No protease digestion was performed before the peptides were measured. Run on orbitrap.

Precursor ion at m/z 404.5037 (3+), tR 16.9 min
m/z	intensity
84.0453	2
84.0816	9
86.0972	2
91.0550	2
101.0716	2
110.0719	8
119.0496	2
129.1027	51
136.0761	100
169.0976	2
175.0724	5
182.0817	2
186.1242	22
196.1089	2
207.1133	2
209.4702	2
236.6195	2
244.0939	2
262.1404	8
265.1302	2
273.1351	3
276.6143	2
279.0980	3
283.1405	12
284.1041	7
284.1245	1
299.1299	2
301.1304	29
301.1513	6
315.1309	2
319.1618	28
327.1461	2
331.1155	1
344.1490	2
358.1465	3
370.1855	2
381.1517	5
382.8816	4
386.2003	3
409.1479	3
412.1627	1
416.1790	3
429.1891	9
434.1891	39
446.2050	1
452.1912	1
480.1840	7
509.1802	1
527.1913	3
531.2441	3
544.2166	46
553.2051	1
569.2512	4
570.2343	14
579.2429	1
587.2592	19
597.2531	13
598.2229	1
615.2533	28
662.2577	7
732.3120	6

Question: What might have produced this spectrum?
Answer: HDQYAYDGKD
Est. probability: 0.99

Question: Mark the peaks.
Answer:
- y2, 262.1404
- y3, 319.1618
- y4, 434.1891
- y5, 597.2531
- y5^2, 299.1299
- y7^2, 416.1790
- b3, 381.1517
- b4, 544.2166
- b5, 615.2533
- y3-H2O, 301.1513
- y5-H2O, 579.2429
- b4-NH3, 527.1913
- b5-NH3, 598.2229
- a5, 587.2592
- int. GK, 186.1242
- int. DQ, 244.0939
- int. YD, 279.0980
- imm. Q-NH3, 84.0453
- imm. K-NH3, 84.0816
- imm. Q, 101.0716
- imm. H, 110.0719
- imm. Y, 136.0761

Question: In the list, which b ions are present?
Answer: b3, b4 and b5.

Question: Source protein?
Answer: HLA class I histocompatibility antigen, B alpha chain (HLA-B, P01889), residues 137 to 146.

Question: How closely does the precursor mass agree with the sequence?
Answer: Compared with the calculated m/z (404.5036), the error amounts to +0.2 ppm.

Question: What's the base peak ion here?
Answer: The identity of the m/z 136.0761 peak is imm. Y: the immonium ion of tyrosine.